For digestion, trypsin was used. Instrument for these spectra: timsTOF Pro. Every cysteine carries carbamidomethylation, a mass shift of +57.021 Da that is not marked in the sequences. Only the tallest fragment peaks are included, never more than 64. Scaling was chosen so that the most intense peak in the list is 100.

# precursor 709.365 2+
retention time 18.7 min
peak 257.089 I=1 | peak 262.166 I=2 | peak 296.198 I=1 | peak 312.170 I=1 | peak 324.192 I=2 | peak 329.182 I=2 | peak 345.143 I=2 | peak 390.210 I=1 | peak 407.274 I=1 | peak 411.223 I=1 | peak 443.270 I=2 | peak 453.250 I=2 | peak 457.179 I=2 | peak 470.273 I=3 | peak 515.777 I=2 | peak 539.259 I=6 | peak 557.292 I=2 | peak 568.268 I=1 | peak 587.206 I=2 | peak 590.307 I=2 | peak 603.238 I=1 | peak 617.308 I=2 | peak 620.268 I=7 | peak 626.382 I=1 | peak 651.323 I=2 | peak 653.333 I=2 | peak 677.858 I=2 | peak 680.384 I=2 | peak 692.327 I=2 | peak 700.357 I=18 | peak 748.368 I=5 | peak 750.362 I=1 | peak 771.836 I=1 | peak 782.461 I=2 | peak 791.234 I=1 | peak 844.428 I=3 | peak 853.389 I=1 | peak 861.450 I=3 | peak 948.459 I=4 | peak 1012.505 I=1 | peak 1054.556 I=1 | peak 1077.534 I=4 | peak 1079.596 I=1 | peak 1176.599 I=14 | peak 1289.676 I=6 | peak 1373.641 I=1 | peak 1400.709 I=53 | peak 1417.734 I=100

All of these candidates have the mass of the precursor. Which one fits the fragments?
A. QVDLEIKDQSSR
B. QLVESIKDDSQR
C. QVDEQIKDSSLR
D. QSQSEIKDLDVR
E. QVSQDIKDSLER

Candidate B.

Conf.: 99%
Ions assigned: 324.192 b3-NH3 | 390.210 y3 | 470.273 b4 | 539.259 y9^2 | 557.292 b5 | 603.238 y5-NH3 | 620.268 y5 | 700.357 precursor-H2O^2 | 748.368 y6 | 844.428 y7-NH3 | 861.450 y7 | 948.459 y8 | 1077.534 y9 | 1176.599 y10 | 1289.676 y11 | 1417.734 precursor